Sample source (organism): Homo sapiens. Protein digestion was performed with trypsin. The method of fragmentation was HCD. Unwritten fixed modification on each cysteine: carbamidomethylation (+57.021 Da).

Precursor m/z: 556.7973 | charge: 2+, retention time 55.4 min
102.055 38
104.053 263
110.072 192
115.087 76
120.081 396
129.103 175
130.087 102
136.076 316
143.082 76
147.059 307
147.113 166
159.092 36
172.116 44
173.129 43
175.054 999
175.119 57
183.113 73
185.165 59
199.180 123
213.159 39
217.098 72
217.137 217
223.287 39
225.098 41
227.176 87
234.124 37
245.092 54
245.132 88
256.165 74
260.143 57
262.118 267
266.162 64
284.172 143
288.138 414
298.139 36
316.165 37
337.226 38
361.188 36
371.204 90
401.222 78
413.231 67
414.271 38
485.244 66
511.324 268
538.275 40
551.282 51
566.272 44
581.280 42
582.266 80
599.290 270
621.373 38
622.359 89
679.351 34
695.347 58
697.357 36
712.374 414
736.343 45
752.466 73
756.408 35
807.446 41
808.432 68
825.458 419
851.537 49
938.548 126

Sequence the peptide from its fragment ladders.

The precursor, m/z 556.7973 with charge state 2+, has neutral mass 1111.580 Da.

The y series goes from the C-terminus, and its starting value is water plus a proton (19.018):
y1 147.113: +128.095 = K
y2 284.172: +137.059 = H
y3 371.204: +87.032 = S
y4 485.244: +114.040 = N
y5 599.290: +114.046 = N
y6 712.374: +113.084 = L/I
y7 825.458: +113.084 = L/I
y8 938.548: +113.090 = L/I
Intact peptide (MH+) less the final y ion: 174.04 = residues left unassigned

b-ion ladder, read starting at the N-terminus, from a single proton (1.007):
b? 175.054: +174.047 = a mass that would fit S + S
b? 288.138: +113.084 = L/I
b? 401.222: +113.084 = L/I

So far the sequence reads [174.047]LLLNNSHK, with masses in place of the unread parts. Leu and Ile weigh the same, so both are written L.

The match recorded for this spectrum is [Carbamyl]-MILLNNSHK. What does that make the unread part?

174.047: [Carbamyl]-M, 174.046 by calculation
Calculated mass 1111.581 Da; observed 1111.580 Da.

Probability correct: 99%
What each peak is:
104.053 → imm. M
110.072 → imm. H
129.103 → y(1)-H2O
130.087 → y(1)-NH3
147.059 → a(1)
147.113 → y(1)
175.054 → b(1)
199.180 → int(IL-CO)
225.098 → int(SH)
227.176 → int(IL)
234.124 → y(4)-H2O++
260.143 → a(2)
266.162 → y(2)-H2O
284.172 → y(2)
288.138 → b(2)
371.204 → y(3)
401.222 → b(3)
413.231 → y(7)++
485.244 → y(4)
581.280 → y(5)-H2O
582.266 → y(5)-NH3
599.290 → y(5)
695.347 → y(6)-NH3
712.374 → y(6)
807.446 → y(7)-H2O
808.432 → y(7)-NH3
825.458 → y(7)
938.548 → y(8)